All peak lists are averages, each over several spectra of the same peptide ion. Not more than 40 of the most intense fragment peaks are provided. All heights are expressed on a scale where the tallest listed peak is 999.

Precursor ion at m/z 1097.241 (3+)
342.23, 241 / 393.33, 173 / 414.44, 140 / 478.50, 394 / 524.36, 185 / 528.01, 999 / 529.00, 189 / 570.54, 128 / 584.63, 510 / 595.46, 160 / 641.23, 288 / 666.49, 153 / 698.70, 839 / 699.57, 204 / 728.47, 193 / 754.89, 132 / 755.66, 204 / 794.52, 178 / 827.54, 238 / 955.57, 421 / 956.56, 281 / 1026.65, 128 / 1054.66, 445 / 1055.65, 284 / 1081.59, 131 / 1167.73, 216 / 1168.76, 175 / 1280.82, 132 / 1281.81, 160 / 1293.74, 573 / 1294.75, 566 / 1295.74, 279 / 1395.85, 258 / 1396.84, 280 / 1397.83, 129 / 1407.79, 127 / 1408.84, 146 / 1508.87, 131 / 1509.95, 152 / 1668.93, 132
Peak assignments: y3 393.33; b9++ 414.44; b10++ 478.50; y4 524.36; b11++ 528.01; b12++ 584.63; y5 595.46; b13++ 641.23; y6 666.49; b14++ 698.70; b8 728.47; b15++ 754.89; y7 794.52; b9 827.54; b10 955.57; b10 isotope 956.56; a11 1026.65; b11 1054.66; b11 isotope 1055.65; y10 1081.59; b12 1167.73; b12 isotope 1168.76; b13 1280.82; y24++ 1281.81; y12 1293.74; y12 isotope 1294.75; b14 1395.85; b14 isotope 1396.84; y13 1407.79; b15 1508.87; b15 isotope 1509.95; y16 1668.93
ID: RAVAESGGVQVLLDLISSSNPDTSVQAAMFVK 0.99
Modified residues: none
Molecular formula: C142H237N39O48S
Calculated monoisotopic mass: 3288.7024 Da
Cleavages seen: 17 of 31

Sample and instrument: The sample material stems from Zea mays. Fragmentation mode: HCD. The fragment scans are low resolution (about ±0.5 m/z).